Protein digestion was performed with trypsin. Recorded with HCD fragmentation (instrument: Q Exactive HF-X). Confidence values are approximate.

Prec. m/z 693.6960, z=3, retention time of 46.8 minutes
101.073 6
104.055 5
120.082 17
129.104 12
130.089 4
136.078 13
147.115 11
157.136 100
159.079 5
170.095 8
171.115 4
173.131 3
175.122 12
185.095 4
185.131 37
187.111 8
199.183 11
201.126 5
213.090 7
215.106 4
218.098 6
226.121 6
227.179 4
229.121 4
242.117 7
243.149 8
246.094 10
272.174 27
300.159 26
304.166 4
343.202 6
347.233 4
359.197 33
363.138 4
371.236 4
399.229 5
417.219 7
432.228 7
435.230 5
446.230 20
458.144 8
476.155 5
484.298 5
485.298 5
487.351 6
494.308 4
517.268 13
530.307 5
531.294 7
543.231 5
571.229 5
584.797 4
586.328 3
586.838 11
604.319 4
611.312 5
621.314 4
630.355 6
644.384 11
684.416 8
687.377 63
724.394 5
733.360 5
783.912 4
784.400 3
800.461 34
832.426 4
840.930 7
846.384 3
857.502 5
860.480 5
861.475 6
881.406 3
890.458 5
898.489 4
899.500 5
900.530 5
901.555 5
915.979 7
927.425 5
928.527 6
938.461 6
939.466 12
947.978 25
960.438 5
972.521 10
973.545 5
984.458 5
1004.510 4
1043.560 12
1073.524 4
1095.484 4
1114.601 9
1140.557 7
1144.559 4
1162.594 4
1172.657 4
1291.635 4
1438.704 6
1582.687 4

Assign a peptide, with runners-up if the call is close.
  AIDVNKFESM[Oxidation]QIGLASPDK	confident, 99%

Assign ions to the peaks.
y1 = 147.115, y3 = 359.197, y4 = 446.230, y5 = 517.268, y6 = 630.355, y7 = 687.377, y8 = 800.461, y9 = 928.527, y11 = 1162.594, y12 = 1291.635, y13 = 1438.704, y14^2 = 783.912, y15^2 = 840.930, y16^2 = 890.458, y17^2 = 947.978, b2 = 185.131, b3 = 300.159, b4 = 399.229, b9 = 1004.510, y1-H2O = 129.104, y1-NH3 = 130.089, y4-NH3^2 = 215.106, y17-CH4SO^2 = 915.979, y17-NH3^2 = 939.466, a2 = 157.136, a4 = 371.236, internal-AS = 159.079, internal-IG = 171.115, internal-SP = 185.095, internal-ID-CO = 201.126, internal-PD = 213.090, internal-ID = 229.121, internal-NK = 243.149, internal-SM[Oxidation]Q = 363.138, imm Q = 101.073, imm M = 104.055, imm F = 120.082